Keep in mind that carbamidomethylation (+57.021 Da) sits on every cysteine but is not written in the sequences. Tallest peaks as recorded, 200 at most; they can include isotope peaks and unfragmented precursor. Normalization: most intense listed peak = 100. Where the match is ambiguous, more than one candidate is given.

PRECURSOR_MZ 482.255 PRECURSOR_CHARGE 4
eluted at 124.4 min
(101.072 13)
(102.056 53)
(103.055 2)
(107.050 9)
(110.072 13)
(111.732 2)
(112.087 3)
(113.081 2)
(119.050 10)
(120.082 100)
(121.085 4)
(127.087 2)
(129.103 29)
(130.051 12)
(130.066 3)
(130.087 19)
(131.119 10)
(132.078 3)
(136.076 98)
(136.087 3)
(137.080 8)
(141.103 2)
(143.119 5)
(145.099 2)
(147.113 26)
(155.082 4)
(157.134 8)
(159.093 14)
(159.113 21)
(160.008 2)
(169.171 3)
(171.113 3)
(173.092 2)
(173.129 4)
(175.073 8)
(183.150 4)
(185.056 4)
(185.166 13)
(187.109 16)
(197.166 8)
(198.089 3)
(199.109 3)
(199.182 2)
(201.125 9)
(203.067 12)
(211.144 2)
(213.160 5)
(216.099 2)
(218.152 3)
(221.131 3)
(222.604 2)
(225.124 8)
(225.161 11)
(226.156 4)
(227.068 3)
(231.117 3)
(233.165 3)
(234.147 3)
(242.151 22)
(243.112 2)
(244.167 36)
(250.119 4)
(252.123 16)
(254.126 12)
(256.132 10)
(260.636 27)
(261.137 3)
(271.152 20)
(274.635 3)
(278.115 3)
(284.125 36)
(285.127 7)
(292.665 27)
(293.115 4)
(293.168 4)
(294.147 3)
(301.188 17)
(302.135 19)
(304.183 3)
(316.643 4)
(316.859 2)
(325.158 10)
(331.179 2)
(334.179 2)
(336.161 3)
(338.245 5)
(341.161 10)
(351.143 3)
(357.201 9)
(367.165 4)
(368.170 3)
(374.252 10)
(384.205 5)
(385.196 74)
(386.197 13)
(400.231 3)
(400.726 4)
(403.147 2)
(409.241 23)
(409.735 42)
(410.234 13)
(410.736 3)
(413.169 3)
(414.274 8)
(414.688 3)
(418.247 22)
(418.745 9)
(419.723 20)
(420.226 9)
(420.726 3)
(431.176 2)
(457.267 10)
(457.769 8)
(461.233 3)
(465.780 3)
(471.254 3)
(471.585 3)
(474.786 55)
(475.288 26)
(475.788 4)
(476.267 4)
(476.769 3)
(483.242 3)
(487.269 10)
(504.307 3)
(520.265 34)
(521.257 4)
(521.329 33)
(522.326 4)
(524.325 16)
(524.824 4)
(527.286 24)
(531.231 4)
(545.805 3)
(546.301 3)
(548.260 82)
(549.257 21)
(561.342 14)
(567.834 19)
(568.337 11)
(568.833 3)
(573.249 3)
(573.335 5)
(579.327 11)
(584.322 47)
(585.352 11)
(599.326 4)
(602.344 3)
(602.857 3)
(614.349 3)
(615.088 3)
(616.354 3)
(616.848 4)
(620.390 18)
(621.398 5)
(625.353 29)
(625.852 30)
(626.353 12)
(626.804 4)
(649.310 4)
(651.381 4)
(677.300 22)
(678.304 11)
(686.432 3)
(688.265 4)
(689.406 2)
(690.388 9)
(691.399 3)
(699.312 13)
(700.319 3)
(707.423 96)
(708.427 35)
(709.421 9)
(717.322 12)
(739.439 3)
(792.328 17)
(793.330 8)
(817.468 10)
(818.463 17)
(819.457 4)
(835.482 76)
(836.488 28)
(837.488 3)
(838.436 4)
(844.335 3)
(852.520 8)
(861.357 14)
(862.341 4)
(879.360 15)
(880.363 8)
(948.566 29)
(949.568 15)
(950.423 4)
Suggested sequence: NRNYEDSVIQSVFRAK (99%)
Share of listed intensity explained: 67%
Measured neutral mass: 1924.991 Da
Order not fixed by the main ion series: N1-R2, V12-F13
Fragment assignments: 147.11 (y1), 218.15 (y2), 374.25 (y3), 620.39 (y5), 707.42 (y6), 835.48 (y7), 418.25 (y7(2+)), 948.57 (y8), 474.79 (y8(2+)), 316.86 (y8(3+)), 524.33 (y9(2+)), 567.83 (y10(2+)), 625.35 (y11(2+)), 271.15 (b2), 385.20 (b3), 548.26 (b4), 274.64 (b4(2+)), 677.30 (b5), 792.33 (b6), 879.36 (b7), 129.10 (y1-18), 130.09 (y1-17), 201.13 (y2-17), 689.41 (y6-18), 690.39 (y6-17), 817.47 (y7-18), 818.46 (y7-17), 409.24 (y7-18(2+)), 409.74 (y7-17(2+)), 465.78 (y8-18(2+)), 254.13 (b2-17), 531.23 (b4-17), 861.36 (b7-18), 862.34 (b7-17), 431.18 (b7-18(2+)), 357.20 (a3), 520.27 (a4), 649.31 (a5), 159.11 (int(SV-28)), 175.07 (int(DS-28)), 185.06 (int(DS-18)), 185.17 (int(VI-28)), 187.11 (int(SV)), 198.09 (int(QS-18)), 203.07 (int(DS)), 213.16 (int(VI)), 216.10 (int(QS)), 242.15 (int(IQ)), 250.12 (int(NY-28)), 278.12 (int(NY)), 284.13 (int(DSV-18)), 293.12 (int(YE)), 302.14 (int(DSV)), 334.18 (int(SVF)), 101.07 (immonium Q), 102.06 (immonium E), 112.09 (immonium R-17), 120.08 (immonium F), 136.08 (immonium Y), 121.09 (immonium F M+1), 137.08 (immonium Y M+1), 285.13 (int(DSV-18) M+1), 386.20 (b3 M+1), 410.23 (y7-17(2+) M+1), 410.74 (y7-17(2+) M+2), 418.75 (y7(2+) M+1), 475.29 (y8(2+) M+1), 475.79 (y8(2+) M+2), 524.82 (y9(2+) M+1), 568.34 (y10(2+) M+1), 621.40 (y5 M+1), 625.85 (y11(2+) M+1), 626.35 (y11(2+) M+2), 678.30 (b5 M+1), 708.43 (y6 M+1), 793.33 (b6 M+1), 836.49 (y7 M+1), 837.49 (y7 M+2), 880.36 (b7 M+1), 949.57 (y8 M+1)

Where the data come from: Sample: Homo sapiens. Recorded for this sample: method: Q Exactive, LC-MS/MS. Proteins were cut into peptides with trypsin. Fragmentation was carried out by HCD.